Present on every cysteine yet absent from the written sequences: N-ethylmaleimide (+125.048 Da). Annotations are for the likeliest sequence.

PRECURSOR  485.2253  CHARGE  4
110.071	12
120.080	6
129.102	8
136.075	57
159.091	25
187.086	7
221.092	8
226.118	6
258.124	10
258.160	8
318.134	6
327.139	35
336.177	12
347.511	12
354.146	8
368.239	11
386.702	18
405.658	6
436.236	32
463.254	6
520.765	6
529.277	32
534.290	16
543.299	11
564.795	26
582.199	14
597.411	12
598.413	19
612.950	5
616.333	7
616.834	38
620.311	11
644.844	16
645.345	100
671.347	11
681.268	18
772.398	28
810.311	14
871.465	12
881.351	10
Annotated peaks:
- 463.254: y4
- 534.290: y5 +A
- 671.347: y6 +H
- 336.177: y6²⁺
- 772.398: y7 +T
- 386.702: y7²⁺
- 871.465: y8 +V
- 436.236: y8²⁺
- 529.277: y9²⁺ +W
- 564.795: y10²⁺ +A
- 612.950: y15³⁺
- 354.146: b3 +TDH
- 582.199: b4 +C
- 681.268: b5 +V
- 810.311: b6 +E
- 405.658: b6²⁺
- 881.351: b7 +A
- 129.102: y1-H2O
- 520.765: y9-NH3²⁺
- 620.311: y11-H2O²⁺
- 258.124: int(AW)
- 110.071: Imm-H
- 159.091: Imm-W
Possible sequences:
1. TDHCVEAWVTHATTNK, high
Chemical formula: C83H124N24O28S | Calculated monoisotopic mass: 1936.8738 Da | Share of listed intensity explained: 49% | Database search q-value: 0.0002 | Precursor neutral mass: 1936.872 Da

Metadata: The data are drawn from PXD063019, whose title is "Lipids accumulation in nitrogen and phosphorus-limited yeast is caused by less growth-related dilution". Species in the dataset: Yarrowia lipolytica and Rhodotorula toruloides. Conditions of this sample: strain: IFO0880; material: cells; method: label-free data-dependent acquisition, Orbitrap Fusion Lumos. The peptides come from proteins digested with trypsin. These are HCD spectra.